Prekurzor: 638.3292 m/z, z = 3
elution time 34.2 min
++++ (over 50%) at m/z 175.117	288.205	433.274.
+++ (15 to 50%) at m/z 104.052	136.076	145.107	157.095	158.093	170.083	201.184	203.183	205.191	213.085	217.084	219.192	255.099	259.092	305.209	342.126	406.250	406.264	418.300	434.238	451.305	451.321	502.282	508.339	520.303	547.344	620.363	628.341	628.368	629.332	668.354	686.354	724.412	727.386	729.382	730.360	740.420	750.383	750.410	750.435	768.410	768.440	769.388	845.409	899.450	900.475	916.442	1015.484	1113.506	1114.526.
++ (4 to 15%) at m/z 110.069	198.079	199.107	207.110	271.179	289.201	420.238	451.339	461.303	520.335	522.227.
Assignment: [iTRAQ8plex]-QSFTMVADTPENLR
Certainty: confident, 99%
Modifications: an iTRAQ 8-plex tag on the N-terminus
Molecular formula: C75[13C]7H133N22[15N]O27S
Intensity explained: 32%
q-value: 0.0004
Protein match: LIM and SH3 domain protein 1 (LASP1, A0ABI8AEU2)
Location: 60-73
Species: Felis catus
Neutral mass: 1911.966 Da
Stretches of unproven order: F3-T4, V6-D8, P10-N12
What each peak is:
* 104.05 = imm(M)
* 158.09 = y1-NH3
* 175.12 = y1
* 271.18 = y2-NH3
* 288.21 = y2
* 305.21 = tag ion
* 433.27 = b1
* 520.30 = b2
* 628.34 = y5
* 729.38 = y6
* 740.42 = a4
* 750.41 = b4-H2O
* 768.41 = b4
* 899.45 = b5

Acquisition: Derived from Felis catus. Experimental condition: time: 7 days post-infection. The protease used was trypsin. Recorded on TripleTOF 5600.